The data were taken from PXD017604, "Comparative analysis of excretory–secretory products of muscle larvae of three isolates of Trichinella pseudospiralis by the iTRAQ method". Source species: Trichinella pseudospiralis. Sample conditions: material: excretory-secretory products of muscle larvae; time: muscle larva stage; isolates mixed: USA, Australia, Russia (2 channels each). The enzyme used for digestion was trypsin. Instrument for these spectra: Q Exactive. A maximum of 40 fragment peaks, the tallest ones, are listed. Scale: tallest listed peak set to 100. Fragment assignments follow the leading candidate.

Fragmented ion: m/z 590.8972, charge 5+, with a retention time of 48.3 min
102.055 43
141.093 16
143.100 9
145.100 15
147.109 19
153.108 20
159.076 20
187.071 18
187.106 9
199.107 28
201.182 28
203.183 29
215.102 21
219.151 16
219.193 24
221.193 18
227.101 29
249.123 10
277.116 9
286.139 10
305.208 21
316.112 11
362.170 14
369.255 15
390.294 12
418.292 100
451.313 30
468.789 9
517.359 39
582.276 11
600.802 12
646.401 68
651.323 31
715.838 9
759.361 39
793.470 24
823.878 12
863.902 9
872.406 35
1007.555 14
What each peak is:
451.31: y1+ +K(+304.21)
468.79: y5++
600.80: y7++ +C(+45.99)D
651.32: y8++ +T
715.84: y9++ +E
759.36: y10++ +S
823.88: y11++ +E
872.41: y12++ +P
418.29: b1+ +(+304.21)-L
517.36: b2+ +V
646.40: b3+ +E
793.47: b4+ +F
1007.56: b6+ +VD
863.90: y12-NH3++
390.29: a1+
159.08: internal-DA-CO
187.07: internal-DA
187.11: internal-VD-CO
199.11: internal-EP-CO
215.10: internal-VD
227.10: internal-EP
249.12: internal-EF-CO
277.12: internal-EF
286.14: internal-VDA
316.11: internal-DAE
362.17: internal-FVD
102.06: Imm-E
305.21: tag ion
Candidates:
  (+304.21)-LVEFVDAEPESETC(+45.99)DRESLK(+304.21)	very high, 99%
Modified residues: an iTRAQ 8-plex tag on the N-terminus, methylthio (MMTS) blocking on C14 and an iTRAQ 8-plex tag on K20; Theoretical neutral mass: 2949.4561 Da; Error: -2.2 ppm; Explained intensity: 76%; Bonds covered: 13 of 19; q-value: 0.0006; Order not shown by the fragments: V5-D6, A7-E8, C14-D15, R16-L19